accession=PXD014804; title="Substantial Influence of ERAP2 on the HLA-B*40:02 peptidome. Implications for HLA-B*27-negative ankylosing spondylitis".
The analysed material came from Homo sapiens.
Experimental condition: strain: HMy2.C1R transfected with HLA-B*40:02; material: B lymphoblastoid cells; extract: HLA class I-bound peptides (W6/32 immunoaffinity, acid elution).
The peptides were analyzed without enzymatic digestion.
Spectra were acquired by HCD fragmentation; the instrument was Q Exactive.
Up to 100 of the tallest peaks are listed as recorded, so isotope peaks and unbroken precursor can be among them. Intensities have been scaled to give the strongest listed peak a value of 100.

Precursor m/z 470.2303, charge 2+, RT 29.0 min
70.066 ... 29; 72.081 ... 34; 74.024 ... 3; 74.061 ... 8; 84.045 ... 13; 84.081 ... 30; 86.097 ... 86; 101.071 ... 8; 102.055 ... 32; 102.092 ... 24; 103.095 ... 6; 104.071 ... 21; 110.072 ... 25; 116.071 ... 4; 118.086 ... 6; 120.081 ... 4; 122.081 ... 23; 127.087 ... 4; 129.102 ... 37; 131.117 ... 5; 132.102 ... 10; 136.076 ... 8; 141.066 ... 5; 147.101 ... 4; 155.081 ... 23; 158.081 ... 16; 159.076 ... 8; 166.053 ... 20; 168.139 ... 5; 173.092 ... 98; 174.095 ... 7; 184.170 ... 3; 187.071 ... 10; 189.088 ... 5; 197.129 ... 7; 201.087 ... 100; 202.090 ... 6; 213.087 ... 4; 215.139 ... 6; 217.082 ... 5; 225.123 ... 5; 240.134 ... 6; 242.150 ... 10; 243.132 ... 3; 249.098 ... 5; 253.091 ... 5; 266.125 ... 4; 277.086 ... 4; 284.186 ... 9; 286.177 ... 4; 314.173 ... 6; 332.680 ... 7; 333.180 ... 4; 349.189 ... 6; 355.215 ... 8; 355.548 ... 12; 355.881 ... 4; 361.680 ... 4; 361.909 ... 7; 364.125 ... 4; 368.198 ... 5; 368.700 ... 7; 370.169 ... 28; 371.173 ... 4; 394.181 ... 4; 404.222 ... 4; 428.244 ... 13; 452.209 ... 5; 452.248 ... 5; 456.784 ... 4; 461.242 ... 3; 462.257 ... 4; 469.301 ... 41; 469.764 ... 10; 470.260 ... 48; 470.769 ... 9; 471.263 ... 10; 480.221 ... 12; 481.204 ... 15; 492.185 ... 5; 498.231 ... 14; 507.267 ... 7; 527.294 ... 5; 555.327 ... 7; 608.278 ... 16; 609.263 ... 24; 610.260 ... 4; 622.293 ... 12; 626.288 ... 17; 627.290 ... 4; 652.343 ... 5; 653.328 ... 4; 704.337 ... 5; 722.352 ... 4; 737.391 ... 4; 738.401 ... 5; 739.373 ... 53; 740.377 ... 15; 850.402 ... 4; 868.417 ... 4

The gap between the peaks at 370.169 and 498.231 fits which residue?
The match is glutamine (Q): gap 128.062, residue mass 128.059.

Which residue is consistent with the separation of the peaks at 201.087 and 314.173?
The observed gap, 113.086, agrees with the residue mass of leucine or isoleucine (L/I), 113.084.

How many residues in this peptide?
It has 8 residues.

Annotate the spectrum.
118.09 → y(1) +V
370.17 → y(3) +HD
498.23 → y(4) +Q
626.29 → y(5) +Q
739.37 → y(6) +L
868.42 → y(7) +E
201.09 → b(2) +AE
314.17 → b(3) +L
480.22 → y(4)-H2O
481.20 → y(4)-NH3
608.28 → y(5)-H2O
609.26 → y(5)-NH3
722.35 → y(6)-NH3
361.68 → y(6)-NH3(2+)
850.40 → y(7)-H2O
173.09 → a(2)
286.18 → a(3)
215.14 → internal-EL-CO
225.12 → internal-EL-H2O
242.15 → internal-LQ
243.13 → internal-EL
253.09 → internal-HD
266.13 → internal-QH
394.18 → internal-QQH
507.27 → internal-LQQH
72.08 → imm. V
84.05 → imm. E-H2O
86.10 → imm. L/I
101.07 → imm. Q
102.06 → imm. E
110.07 → imm. H
174.10 → a(2) iso1
202.09 → b(2) iso1
371.17 → y(3) iso1
627.29 → y(5) iso1
740.38 → y(6) iso1

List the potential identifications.
#1 AELQQHDV (99%)

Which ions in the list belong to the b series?
b2 and b3.

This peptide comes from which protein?
Fatty acid synthase (FASN, P49327), residues 1285 to 1292.

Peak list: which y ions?
y1, y3, y4, y5, y6 and y7.